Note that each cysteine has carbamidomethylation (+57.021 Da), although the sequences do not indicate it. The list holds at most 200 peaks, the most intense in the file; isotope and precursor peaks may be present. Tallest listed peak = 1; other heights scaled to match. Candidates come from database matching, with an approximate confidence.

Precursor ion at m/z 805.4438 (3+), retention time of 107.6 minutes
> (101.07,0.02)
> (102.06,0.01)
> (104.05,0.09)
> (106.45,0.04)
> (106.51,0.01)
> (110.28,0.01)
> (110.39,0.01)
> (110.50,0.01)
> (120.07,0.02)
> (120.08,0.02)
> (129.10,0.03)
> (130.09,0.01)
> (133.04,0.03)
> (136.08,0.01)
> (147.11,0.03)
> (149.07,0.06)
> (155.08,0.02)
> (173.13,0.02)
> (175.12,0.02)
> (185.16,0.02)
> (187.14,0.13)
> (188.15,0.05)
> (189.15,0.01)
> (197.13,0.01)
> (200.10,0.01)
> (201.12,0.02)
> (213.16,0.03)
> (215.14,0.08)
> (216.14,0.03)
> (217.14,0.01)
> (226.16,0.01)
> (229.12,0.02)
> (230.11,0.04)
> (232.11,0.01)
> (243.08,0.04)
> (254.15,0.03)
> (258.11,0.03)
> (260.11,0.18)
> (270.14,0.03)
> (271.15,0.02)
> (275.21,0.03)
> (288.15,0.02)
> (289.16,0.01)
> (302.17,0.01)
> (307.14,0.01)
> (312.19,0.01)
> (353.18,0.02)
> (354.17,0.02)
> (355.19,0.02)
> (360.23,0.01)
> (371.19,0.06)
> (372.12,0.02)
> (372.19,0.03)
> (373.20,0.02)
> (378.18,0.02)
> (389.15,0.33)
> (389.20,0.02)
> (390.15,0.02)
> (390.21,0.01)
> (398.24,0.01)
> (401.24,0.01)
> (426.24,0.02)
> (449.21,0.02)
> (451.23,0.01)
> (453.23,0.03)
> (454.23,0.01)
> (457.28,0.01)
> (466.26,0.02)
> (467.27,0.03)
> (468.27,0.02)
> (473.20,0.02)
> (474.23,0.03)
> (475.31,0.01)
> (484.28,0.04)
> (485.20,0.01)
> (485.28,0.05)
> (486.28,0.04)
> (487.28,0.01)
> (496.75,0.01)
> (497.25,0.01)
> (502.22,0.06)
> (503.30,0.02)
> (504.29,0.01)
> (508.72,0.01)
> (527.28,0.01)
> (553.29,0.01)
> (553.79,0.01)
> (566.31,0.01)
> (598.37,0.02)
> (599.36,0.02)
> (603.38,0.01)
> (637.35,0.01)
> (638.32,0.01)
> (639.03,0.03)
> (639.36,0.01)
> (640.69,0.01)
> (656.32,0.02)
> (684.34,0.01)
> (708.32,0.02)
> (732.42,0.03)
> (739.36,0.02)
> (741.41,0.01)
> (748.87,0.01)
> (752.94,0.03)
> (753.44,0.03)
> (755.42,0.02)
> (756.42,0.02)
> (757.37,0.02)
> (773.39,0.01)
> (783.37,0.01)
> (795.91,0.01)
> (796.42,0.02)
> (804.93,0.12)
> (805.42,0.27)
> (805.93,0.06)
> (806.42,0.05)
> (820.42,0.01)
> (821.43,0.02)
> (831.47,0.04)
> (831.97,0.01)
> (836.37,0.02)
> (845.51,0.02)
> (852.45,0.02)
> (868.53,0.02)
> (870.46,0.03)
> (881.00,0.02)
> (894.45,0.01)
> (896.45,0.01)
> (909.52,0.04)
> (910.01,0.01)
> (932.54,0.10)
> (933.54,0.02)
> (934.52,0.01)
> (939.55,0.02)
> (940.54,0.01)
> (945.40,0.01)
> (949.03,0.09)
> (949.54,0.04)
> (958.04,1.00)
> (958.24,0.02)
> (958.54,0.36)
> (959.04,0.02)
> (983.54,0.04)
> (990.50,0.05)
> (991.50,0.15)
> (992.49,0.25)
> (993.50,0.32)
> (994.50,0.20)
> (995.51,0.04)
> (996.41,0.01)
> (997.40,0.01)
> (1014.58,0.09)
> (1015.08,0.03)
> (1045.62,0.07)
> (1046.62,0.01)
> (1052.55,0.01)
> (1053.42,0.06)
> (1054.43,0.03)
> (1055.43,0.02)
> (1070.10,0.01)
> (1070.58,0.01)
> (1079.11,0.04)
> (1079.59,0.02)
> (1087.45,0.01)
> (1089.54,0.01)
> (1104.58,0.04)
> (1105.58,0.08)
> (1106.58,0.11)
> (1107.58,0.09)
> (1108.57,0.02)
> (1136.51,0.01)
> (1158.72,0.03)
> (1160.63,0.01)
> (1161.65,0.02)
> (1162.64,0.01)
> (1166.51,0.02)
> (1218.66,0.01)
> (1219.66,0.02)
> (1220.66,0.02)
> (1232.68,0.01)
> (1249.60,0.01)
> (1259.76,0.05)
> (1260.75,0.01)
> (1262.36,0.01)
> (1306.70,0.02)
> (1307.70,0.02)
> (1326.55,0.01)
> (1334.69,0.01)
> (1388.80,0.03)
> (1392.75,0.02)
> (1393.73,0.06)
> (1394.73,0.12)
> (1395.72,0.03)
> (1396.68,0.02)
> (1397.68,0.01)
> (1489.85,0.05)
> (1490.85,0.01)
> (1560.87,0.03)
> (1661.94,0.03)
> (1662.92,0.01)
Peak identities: 147.11 is y1+ +K; 275.21 is y2+ +K; 603.38 is y5+ +QSI; 732.42 is y6+ +E; 845.51 is y7+ +L; 932.54 is y8+ +S; 1045.62 is y9+ +I; 1158.72 is y10+ +L; 1259.76 is y11+ +T; 1388.80 is y12+ +E; 1489.85 is y13+ +T; 1560.87 is y14+ +A; 260.11 is b2+ +MQ; 389.15 is b3+ +E; 129.10 is y1-H2O+; 130.09 is y1-NH3+; 243.08 is b2-NH3+; 372.12 is b3-NH3+; 485.20 is b4-NH3+; 232.11 is a2+; 254.15 is int(PGV); 353.18 is int(QEI-H2O); 371.19 is int(QEI); 101.07 is imm(Q); 102.06 is imm(E); 104.05 is imm(M); 390.15 is b3+ 13C; 933.54 is y8+ 13C; 1046.62 is y9+ 13C; 1260.75 is y11+ 13C; 1490.85 is y13+ 13C
Candidate sequences: {"MQEIPGVVATETLISLEQSIKK": "firm, 99%"}
Modified residues: none; Theoretical neutral mass: 2413.3138 Da; Matched intensity: 18%; Backbone bonds with an ion: 14 of 21; Order taken from the database: M1-Q2, I4-V8, Q18-I20
Likely co-fragmented peptide: QIADEAMDAAACIGCGACVAACK [z=3] - 307.14 is y2+; 378.18 is y3+; 708.32 is y6+; 836.37 is y8+; 945.40 is b9+; 1053.42 is y10+; 1166.51 is y11+; 1326.55 is y12+

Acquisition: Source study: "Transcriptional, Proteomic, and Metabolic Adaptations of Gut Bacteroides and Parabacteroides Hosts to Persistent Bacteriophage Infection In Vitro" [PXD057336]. The proteins underwent trypsin digestion. Instrument = Orbitrap Exploris 480; fragmentation = HCD.